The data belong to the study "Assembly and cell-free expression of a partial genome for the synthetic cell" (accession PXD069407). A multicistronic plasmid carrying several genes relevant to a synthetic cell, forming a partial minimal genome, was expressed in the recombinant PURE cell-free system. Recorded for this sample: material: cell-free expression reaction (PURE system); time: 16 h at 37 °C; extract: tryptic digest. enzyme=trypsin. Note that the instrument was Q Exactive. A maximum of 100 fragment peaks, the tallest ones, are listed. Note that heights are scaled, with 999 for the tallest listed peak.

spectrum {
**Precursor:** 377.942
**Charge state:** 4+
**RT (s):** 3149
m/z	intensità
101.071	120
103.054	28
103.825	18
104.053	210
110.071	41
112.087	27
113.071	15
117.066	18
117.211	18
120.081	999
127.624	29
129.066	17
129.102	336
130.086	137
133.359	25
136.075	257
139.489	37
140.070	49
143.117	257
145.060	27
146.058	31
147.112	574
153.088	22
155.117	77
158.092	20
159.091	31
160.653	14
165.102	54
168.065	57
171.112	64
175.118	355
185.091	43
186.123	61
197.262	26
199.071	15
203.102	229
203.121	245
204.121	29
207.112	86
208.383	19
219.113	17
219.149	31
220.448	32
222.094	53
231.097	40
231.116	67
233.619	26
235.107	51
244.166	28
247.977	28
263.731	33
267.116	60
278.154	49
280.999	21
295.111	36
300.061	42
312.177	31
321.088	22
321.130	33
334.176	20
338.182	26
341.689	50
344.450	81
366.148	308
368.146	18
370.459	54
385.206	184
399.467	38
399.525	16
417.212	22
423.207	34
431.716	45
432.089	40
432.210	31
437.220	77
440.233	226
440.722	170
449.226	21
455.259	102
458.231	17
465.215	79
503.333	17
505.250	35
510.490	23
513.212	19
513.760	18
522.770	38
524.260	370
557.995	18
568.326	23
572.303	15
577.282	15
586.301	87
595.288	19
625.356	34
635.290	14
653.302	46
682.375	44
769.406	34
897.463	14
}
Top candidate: MYAVFQSGGKQHR
Estimated probability: 99%
Mods: none
Formula: C66H101N21O18S
Monoisotopic mass: 1507.7354 Da
Matched intensity: 51%
Bond coverage: 11 of 12
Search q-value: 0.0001
Protein match: Large ribosomal subunit protein bL21 (rplU, P0AG49)
Residues: 1-13
Observed mass: 1507.739 Da
Ions assigned:
m/z 101.071: Imm-Q
m/z 104.053: Imm-M
m/z 110.071: Imm-H
m/z 112.087: Imm-R-NH3
m/z 117.066: internal SG-CO
m/z 120.081: Imm-F
m/z 136.075: Imm-Y
m/z 143.117: internal AV-CO
m/z 145.060: internal SG
m/z 158.092: y1-NH3
m/z 171.112: internal AV
m/z 175.118: y1
m/z 186.123: internal GK
m/z 207.112: internal YA-CO
m/z 235.107: internal YA
m/z 267.116: a2
m/z 295.111: b2
m/z 312.177: y2
m/z 334.176: internal YAV
m/z 341.689: y6++
m/z 366.148: b3
m/z 385.206: y7++
m/z 423.207: y3-NH3
m/z 437.220: a4
m/z 440.233: y3
m/z 440.722: y8-NH3++
m/z 465.215: b4
m/z 513.760: y9-H2O++
m/z 522.770: y9++
m/z 568.326: y4
m/z 572.303: y10++
m/z 625.356: y5
m/z 682.375: y6
m/z 769.406: y7
m/z 897.463: y8